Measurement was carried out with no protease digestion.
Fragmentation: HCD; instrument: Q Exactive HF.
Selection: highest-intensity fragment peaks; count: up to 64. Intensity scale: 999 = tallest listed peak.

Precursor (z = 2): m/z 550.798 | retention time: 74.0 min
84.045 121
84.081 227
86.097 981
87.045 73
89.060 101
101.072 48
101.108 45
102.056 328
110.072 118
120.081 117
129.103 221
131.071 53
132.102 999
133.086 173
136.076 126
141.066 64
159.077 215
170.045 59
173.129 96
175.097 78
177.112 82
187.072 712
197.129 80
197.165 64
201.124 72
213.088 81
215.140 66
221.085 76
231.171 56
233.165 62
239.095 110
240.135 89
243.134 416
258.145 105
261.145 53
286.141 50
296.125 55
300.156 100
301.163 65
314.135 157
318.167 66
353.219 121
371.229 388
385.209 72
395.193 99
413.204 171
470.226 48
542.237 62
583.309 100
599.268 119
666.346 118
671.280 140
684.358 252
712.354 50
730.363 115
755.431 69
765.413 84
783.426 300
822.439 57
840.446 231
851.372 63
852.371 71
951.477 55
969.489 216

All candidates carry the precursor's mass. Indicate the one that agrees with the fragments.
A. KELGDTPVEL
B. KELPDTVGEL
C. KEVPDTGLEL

B

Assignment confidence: 99%
Matched peaks:
E-H2O immonium	84.045
K-NH3 immonium	84.081
L/I immonium	86.097
a1	101.108
E immonium	102.056
y1	132.102
internal GE-CO	159.077
internal TV-CO	173.129
internal GE	187.072
internal TV	201.124
internal PD	213.088
b2-H2O	240.135
y2-H2O	243.134
b2	258.145
y2	261.145
internal VGE	286.141
internal PDT-H2O	296.125
y3-H2O	300.156
internal PDT	314.135
y3	318.167
b3-H2O	353.219
b3	371.229
internal PDTV	413.204
internal PDTVG	470.226
b5	583.309
internal PDTVGE	599.268
b6-H2O	666.346
b6	684.358
y7-H2O	712.354
y7	730.363
a7	755.431
b7-H2O	765.413
b7	783.426
b8-H2O	822.439
b8	840.446
b9-H2O	951.477
b9	969.489